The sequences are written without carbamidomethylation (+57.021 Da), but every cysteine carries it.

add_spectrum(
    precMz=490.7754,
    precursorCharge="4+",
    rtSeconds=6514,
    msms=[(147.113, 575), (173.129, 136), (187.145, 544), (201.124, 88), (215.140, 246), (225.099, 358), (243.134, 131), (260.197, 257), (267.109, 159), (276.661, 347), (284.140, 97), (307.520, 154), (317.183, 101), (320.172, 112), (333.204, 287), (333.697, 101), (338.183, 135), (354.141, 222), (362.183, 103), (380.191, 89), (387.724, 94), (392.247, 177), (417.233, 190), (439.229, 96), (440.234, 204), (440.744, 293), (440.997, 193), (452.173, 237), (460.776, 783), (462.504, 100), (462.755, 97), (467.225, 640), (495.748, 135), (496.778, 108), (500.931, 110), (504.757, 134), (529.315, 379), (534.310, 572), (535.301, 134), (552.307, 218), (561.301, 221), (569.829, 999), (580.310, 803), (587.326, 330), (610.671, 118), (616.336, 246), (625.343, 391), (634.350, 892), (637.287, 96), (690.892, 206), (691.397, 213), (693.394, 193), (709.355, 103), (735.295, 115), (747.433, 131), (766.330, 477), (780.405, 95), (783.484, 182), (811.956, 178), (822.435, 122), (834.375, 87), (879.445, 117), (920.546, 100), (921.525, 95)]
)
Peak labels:
147.113 → y1 +K
260.197 → y2 +I
783.484 → y7
392.247 → y7(2+)
920.546 → y8 +H
460.776 → y8(2+)
307.520 → y8(3+)
534.310 → y9(2+) +F
569.829 → y10(2+) +A
634.350 → y11(2+) +E
690.892 → y12(2+) +L
747.433 → y13(2+) +L
811.956 → y14(2+) +E
587.326 → y15(3+) +H
440.744 → y15(4+)
616.336 → y16(3+) +S
462.504 → y16(4+)
201.124 → b2 +LS
338.183 → b3 +H
467.225 → b4 +E
580.310 → b5 +L
693.394 → b6 +L
822.435 → b7 +E
625.343 → y11-18(2+)
320.172 → b3-18
173.129 → a2
439.229 → a4
215.140 → int(EL-28)
225.099 → int(SH)
243.134 → int(EL)
267.109 → int(HE)
354.141 → int(SHE)
362.183 → int(HEL-18)
380.191 → int(HEL)
440.997 → y15(4+) isotope
462.755 → y16(4+) isotope
691.397 → y12(2+) isotope
Top candidate: LSHELLEAFHNRGPVIK (secure, 99%)
Cleavages seen: 12 of 16
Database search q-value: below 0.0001

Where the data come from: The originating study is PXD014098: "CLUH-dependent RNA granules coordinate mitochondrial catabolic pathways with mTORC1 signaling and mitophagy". The sample originates from Mus musculus. Sample details: material: primary hepatocytes; genotype: liver-specific Cluh knockout. Cleavage enzyme: trypsin. Fragmentation: HCD; instrument: Q Exactive.